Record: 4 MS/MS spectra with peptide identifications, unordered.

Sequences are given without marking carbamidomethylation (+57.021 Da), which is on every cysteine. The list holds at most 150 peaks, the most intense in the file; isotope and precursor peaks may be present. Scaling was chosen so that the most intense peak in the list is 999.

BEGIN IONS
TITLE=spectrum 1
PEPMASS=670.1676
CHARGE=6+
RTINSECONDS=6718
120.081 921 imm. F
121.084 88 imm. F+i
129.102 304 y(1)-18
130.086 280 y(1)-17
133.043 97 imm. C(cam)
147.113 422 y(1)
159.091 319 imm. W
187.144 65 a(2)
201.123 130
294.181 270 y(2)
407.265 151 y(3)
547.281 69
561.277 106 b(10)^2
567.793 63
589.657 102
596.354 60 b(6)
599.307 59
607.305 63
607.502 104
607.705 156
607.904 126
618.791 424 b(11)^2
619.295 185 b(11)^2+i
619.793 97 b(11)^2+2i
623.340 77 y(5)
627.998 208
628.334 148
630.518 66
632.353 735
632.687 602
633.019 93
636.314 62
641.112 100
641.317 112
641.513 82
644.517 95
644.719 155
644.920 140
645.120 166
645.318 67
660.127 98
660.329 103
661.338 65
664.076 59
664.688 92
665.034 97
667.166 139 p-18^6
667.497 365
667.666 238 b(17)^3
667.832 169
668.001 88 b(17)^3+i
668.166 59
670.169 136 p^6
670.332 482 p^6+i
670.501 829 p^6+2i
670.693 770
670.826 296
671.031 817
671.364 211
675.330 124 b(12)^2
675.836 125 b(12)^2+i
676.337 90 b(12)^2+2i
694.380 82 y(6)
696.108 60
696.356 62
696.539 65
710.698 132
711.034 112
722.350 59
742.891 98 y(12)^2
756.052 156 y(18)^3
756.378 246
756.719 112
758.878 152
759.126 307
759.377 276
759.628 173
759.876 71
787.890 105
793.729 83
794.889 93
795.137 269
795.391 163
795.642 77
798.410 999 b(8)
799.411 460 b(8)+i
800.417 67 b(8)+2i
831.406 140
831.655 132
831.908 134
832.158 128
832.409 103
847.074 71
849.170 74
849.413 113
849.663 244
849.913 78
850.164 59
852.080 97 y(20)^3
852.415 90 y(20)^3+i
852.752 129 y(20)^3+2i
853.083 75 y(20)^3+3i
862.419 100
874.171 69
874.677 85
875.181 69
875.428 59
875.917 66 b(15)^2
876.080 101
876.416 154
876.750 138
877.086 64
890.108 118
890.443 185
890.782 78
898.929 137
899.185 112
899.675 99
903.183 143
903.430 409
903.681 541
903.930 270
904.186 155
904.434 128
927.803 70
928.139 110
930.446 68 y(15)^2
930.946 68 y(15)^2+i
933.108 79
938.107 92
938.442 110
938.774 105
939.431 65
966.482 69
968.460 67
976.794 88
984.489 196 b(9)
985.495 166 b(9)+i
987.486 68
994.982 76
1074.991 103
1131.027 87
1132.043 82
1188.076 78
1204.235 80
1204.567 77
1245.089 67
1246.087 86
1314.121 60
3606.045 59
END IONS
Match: TLRGPASDWHDILCQHLRCSQMVRAWFATDLFK, 99%
PTMs: only the fixed ones | Theoretical neutral mass: 4014.9556 Da | From protein: ubiquitinyl hydrolase 1 (LOC113492721, A0A7E5VD15) | Species: Trichoplusia ni

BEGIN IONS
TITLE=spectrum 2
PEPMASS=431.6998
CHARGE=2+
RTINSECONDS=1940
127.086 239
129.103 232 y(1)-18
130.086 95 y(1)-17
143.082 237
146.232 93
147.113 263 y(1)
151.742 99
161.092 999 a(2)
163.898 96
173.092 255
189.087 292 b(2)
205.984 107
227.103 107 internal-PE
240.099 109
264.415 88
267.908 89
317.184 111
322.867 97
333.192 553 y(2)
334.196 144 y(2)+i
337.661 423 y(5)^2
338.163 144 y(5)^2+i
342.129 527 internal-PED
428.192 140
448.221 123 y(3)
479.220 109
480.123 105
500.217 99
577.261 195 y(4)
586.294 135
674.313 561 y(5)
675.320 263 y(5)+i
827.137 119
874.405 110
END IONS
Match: TSPEDWK, 99%
PTMs: none | Theoretical neutral mass: 861.3868 Da | From protein: Nucleoprotein TPR (LOC113495827, A0A7E5VQQ7) | Species: Trichoplusia ni

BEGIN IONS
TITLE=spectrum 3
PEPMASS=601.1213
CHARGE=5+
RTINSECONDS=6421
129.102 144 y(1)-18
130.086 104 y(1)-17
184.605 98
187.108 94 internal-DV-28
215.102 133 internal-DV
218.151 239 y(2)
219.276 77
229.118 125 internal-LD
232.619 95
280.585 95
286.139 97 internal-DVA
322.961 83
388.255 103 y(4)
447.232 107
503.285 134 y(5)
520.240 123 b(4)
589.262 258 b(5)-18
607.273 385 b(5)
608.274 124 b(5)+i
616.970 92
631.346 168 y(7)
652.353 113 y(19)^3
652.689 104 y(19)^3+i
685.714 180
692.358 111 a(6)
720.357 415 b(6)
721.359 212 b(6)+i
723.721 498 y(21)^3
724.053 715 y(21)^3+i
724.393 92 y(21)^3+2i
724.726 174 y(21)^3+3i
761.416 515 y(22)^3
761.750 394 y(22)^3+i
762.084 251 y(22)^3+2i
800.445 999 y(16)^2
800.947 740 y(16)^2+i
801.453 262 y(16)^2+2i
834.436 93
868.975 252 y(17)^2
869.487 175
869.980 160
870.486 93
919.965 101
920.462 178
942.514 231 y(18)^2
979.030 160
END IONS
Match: KFDESILDVAFHPLRPYIASAGADGLAK, 90%
PTMs: none | Theoretical neutral mass: 3000.5709 Da | From protein: Striatin-3 (LOC113497250, A0A7E5VW16) | Species: Trichoplusia ni

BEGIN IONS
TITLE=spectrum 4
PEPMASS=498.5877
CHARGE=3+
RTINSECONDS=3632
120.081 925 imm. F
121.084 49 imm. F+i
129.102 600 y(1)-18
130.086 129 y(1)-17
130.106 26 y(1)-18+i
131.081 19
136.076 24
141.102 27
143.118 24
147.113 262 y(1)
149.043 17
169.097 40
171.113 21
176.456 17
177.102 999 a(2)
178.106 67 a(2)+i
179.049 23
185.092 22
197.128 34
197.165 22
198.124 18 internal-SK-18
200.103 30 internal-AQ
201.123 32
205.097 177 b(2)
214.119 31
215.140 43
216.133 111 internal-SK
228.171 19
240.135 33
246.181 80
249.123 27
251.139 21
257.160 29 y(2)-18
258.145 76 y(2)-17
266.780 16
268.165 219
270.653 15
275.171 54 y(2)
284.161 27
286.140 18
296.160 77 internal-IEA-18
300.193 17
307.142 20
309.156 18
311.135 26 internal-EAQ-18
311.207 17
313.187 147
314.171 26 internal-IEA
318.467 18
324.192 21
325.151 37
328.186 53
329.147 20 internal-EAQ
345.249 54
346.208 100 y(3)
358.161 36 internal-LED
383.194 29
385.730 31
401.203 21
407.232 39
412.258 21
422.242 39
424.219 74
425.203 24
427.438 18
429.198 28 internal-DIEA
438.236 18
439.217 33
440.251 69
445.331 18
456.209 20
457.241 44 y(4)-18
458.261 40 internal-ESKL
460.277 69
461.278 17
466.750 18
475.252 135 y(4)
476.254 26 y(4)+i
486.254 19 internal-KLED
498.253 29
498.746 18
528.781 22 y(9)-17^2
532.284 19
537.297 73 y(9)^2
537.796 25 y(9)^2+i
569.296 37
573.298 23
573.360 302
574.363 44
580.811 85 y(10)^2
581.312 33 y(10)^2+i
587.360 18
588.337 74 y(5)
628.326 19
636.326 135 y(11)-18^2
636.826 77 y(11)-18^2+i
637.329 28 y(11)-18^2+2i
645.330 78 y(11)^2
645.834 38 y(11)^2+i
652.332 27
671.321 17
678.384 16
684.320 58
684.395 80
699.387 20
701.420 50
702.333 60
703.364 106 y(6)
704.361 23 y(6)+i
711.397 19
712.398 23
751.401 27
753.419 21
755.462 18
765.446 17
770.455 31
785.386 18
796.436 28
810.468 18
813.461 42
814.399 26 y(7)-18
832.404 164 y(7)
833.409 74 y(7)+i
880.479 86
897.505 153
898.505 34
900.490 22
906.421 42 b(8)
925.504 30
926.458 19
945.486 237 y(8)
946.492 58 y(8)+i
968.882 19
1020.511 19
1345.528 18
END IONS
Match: GFESKLEDIEAQK, 99%
PTMs: none | Theoretical neutral mass: 1492.7409 Da | From protein: RB1-inducible coiled-coil protein 1 isoform X1 (LOC113501058, A0A7E5WB03) | Species: Trichoplusia ni

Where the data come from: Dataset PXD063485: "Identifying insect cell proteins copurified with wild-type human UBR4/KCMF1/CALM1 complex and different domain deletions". Sample source (organism): Trichoplusia ni. Complexes overexpressed in High Five cells, purified by HisTrap and size-exclusion chromatography; in-solution urea denaturation, DTT/IAA, digestion with trypsin, LysC or AspN (semi-specific N-terminal search); Orbitrap Exploris 480. Recorded for this sample: strain: High Five cells; material: purified recombinant human UBR4/KCMF1/CALM1 complex with copurified insect proteins; extract: HisTrap affinity and size-exclusion purification. The protease here was trypsin. These are HCD spectra acquired on Orbitrap Exploris 480.